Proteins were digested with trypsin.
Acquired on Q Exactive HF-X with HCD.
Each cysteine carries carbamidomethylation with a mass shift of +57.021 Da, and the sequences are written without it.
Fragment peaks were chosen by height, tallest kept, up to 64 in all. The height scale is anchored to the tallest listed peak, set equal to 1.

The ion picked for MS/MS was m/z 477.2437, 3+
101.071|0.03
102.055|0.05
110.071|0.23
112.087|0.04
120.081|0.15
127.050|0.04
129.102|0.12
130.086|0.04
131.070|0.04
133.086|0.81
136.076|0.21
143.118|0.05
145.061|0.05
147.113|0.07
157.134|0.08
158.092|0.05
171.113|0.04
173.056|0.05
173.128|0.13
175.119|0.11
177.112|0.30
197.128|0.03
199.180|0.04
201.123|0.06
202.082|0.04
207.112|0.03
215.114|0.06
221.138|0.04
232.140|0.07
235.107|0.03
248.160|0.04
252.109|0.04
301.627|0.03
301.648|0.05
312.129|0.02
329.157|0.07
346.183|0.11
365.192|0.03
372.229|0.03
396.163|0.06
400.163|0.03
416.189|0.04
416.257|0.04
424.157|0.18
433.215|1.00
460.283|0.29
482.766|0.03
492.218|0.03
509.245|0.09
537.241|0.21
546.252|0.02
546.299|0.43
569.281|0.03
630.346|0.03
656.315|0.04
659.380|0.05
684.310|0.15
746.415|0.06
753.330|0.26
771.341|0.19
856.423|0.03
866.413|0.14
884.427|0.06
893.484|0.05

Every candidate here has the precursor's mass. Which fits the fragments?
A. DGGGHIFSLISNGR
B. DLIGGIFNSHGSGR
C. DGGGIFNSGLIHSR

A = DGGGHIFSLISNGR.

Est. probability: 99%
Ion assignments: {"175.12": "y1", "232.14": "y2", "346.18": "y3", "433.22": "y4", "546.30": "y5", "659.38": "y6", "746.42": "y7", "893.48": "y8", "173.06": "b2", "424.16": "b5", "537.24": "b6", "684.31": "b7", "771.34": "b8", "884.43": "b9", "158.09": "y1-NH3", "215.11": "y2-NH3", "329.16": "y3-NH3", "416.19": "y4-NH3", "753.33": "b8-H2O", "866.41": "b9-H2O", "145.06": "a2", "202.08": "a3", "396.16": "a5", "509.25": "a6", "656.32": "a7", "173.13": "internal SL-CO", "201.12": "internal SL", "207.11": "internal FS-CO", "235.11": "internal FS", "252.11": "internal GGH", "365.19": "internal GGHI", "110.07": "imm. H", "112.09": "imm. R-NH3", "120.08": "imm. F"}